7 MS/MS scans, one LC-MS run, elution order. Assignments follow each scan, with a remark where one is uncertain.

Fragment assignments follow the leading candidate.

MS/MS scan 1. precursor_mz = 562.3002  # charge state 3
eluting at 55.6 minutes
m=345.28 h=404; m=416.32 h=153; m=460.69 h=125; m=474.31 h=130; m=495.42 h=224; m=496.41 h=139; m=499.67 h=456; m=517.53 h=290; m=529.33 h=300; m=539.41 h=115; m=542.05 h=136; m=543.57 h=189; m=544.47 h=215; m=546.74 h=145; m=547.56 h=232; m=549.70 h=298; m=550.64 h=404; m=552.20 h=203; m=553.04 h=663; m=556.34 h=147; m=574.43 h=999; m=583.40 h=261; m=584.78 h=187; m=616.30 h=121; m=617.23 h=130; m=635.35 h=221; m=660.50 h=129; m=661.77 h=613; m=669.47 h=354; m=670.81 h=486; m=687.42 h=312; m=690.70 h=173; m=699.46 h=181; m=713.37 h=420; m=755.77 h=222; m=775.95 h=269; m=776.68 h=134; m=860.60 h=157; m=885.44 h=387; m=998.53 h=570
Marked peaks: y3+ = 345.28, y4+ = 416.32, y6+ = 574.43, y7+ = 687.42, b5+ = 529.33, b9+ = 885.44, b10+ = 998.53, b10++ = 499.67, b12++ = 584.78, b13++ = 635.35, b14++ = 670.81, b15++ = 699.46, y7-H2O+ = 669.47, b11-H2O++ = 547.56
Ranking:
1) IQATDPDSGILGTAGIR (confidence 90%)
PTMs: none | Observed mass: 1683.879 Da | Order not fixed by the main ion series: I1-D5, P6-G9, I16-R17

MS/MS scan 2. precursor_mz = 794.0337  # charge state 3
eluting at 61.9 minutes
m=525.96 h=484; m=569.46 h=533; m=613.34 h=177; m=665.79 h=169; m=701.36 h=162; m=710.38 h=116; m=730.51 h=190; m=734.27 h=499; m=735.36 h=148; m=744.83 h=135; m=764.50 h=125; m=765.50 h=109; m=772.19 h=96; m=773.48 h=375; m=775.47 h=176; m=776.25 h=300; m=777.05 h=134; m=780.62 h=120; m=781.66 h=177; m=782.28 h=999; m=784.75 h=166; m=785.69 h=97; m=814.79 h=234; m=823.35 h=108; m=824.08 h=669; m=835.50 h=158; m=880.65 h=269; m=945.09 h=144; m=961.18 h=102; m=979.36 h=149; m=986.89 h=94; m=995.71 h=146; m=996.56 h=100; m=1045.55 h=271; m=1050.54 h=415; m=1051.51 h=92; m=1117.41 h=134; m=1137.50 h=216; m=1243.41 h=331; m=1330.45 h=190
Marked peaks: y10+ = 1050.54, y10++ = 525.96, y11+ = 1137.50, y11++ = 569.46, y13++ = 701.36, y14++ = 744.83, y15++ = 773.48, y16++ = 824.08, y17++ = 880.65, y18++ = 945.09, b6+ = 734.27, b7+ = 835.50, b9+ = 979.36, b11+ = 1243.41, b12+ = 1330.45, b12++ = 665.79, b14++ = 772.19, b19++ = 1045.55, b21++ = 1117.41, b11-H2O++ = 613.34, b18-H2O++ = 986.89, b6+ 13C = 735.36, y10+ 13C = 1051.51
Ranking:
1) TDQFEITGSTYSPDGDLYVGSK (confidence 90%)
PTMs: none | Observed mass: 2379.079 Da | Order not fixed by the main ion series: T1-F4, T10-Y11, P13-D14, G15-V19, G20-S21

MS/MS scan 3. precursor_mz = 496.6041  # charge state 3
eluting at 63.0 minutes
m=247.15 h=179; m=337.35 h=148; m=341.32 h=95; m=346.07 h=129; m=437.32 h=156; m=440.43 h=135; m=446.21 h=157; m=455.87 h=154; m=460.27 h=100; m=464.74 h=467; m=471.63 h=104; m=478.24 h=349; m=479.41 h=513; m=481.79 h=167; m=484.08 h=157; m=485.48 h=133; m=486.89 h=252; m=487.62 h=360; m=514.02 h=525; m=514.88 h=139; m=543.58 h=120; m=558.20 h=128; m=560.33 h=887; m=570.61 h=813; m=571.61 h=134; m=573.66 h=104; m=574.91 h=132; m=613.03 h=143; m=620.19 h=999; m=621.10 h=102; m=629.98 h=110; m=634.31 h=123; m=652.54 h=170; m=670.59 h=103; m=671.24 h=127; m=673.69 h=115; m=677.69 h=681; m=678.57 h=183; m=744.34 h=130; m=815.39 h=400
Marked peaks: y5+ = 560.33, y6++ = 337.35, y8++ = 437.32, y12++ = 652.54, b8+ = 815.39, b9++ = 464.74, b13++ = 671.24, b9-H2O++ = 455.87, b12-H2O++ = 613.03, b7+ or y7+ = 744.34
Ranking:
1) ALESTIEAIGQEVK (confidence 90%)
PTMs: none | Observed mass: 1486.790 Da | Order not fixed by the main ion series: A1-L2, E3-I6, E7-A8, G10-V13

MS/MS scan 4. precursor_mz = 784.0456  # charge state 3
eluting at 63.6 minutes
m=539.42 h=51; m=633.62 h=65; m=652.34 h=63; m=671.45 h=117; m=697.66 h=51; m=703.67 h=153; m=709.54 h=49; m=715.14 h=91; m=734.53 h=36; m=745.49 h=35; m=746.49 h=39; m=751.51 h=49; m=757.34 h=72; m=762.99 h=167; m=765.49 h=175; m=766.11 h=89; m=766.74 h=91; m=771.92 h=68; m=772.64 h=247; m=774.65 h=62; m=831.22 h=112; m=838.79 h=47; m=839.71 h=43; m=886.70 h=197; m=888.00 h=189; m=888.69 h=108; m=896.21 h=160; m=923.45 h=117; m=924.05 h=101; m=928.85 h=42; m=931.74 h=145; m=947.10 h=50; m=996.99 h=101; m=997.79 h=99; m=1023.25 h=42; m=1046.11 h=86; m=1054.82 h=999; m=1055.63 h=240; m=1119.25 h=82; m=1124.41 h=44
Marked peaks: y4+ = 539.42, y5+ = 652.34, y6+ = 751.51, y11++ = 633.62, y12++ = 715.14, y13++ = 765.49, y14++ = 831.22, y15++ = 888.00, y16++ = 923.45, y17++ = 996.99, y18++ = 1054.82, y18+++ = 703.67, y19++ = 1119.25, y19+++ = 746.49, y6-NH3+ = 734.53
Ranking:
1) IEDM[Oxidation]ANMTYLNEASVLHNLR (confidence 85%)
2) IEDMANM[Oxidation]TYLNEASVLHNLR (confidence 15%)
Same sequence; the site is what is uncertain.
PTMs: oxidation on M4 | Observed mass: 2349.115 Da | Order not fixed by the main ion series: L10-S14, H17-R20

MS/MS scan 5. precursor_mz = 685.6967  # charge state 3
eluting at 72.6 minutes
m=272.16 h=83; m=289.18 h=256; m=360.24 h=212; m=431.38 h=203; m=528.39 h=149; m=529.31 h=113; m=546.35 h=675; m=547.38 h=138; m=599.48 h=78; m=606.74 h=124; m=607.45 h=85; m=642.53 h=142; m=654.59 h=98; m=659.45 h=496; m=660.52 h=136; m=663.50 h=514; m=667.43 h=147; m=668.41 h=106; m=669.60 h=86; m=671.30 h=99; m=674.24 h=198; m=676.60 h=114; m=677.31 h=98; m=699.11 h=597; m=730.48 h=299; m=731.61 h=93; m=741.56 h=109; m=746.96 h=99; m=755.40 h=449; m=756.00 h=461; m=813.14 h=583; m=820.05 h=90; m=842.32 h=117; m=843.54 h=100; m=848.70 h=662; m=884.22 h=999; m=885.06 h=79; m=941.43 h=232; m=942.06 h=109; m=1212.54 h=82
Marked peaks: y2+ = 289.18, y3+ = 360.24, y4+ = 431.38, y5+ = 546.35, y6+ = 659.45, y7+ = 730.48, b10++ = 606.74, b11++ = 663.50, b12++ = 699.11, b13++ = 755.40, b14++ = 813.14, b15++ = 848.70, b16++ = 884.22, b17++ = 941.43, y2-NH3+ = 272.16, y5-H2O+ = 528.39, b11-H2O++ = 654.59, y5+ 13C = 547.38, y6+ 13C = 660.52, y7+ 13C = 731.61
Ranking:
1) KLEQDINELEIALDAANR (confidence 99%)
PTMs: none | Source protein: Paramyosin (A0A8W8M4N2) | Protein's organism: Magallana gigas | Observed mass: 2054.068 Da | Order not fixed by the main ion series: K1-E10

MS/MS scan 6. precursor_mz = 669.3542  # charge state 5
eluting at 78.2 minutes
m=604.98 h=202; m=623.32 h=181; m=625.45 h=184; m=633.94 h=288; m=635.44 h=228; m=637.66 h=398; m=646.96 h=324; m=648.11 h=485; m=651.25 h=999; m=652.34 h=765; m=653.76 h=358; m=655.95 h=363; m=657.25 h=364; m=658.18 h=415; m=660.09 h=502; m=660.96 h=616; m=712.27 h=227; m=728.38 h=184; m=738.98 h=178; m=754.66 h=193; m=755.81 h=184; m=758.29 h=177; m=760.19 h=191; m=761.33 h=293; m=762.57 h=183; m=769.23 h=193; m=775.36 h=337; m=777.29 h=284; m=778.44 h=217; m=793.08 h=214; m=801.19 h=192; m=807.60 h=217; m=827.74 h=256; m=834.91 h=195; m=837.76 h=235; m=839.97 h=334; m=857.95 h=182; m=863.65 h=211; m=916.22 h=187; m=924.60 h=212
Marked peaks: y6+ = 777.29, y14++ or y20+++ = 839.97
Ranking:
1) VALTGLTVAEYFRDQEGQDVLLFIDNIFR (confidence 90%)
PTMs: none | Observed mass: 3341.735 Da | Order not fixed by the main ion series: V1-F23, I24-R29

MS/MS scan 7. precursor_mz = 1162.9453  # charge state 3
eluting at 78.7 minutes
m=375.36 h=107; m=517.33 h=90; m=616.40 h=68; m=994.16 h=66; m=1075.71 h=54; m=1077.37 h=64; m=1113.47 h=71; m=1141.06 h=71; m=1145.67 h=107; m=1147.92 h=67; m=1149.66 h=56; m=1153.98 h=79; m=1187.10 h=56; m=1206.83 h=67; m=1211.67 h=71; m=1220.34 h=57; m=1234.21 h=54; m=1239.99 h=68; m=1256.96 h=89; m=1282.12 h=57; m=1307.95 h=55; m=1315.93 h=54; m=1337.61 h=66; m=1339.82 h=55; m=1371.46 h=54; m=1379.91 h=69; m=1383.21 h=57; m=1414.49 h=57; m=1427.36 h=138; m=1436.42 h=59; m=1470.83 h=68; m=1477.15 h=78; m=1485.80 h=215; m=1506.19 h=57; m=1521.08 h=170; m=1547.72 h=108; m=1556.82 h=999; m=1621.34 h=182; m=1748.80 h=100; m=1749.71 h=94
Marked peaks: y3+ = 375.36, y5+ = 517.33, y6+ = 616.40, y12+ = 1256.96, b17++ = 994.16, b24++ = 1379.91, b25++ = 1436.42, b26++ = 1485.80, b27++ = 1521.08, b28++ = 1556.82, b29++ = 1621.34, b25-H2O++ = 1427.36, b28-H2O++ = 1547.72
Ranking:
1) GM[Oxidation]IWNTDLVETLELQNLMINALQTIVAAEAR (confidence 45%)
2) GMIWNTDLVETLELQNLM[Oxidation]INALQTIVAAEAR (confidence 15%)
3) other (confidence 40%)
Same sequence; the site is what is uncertain.
Observed mass: 3485.814 Da

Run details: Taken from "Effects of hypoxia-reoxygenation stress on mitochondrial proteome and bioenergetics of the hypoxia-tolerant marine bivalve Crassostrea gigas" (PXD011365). The analysed material came from Magallana gigas. Protease for the digest: trypsin. Frag. method: CID. Fragment masses are of low resolution, good to about 0.5 m/z.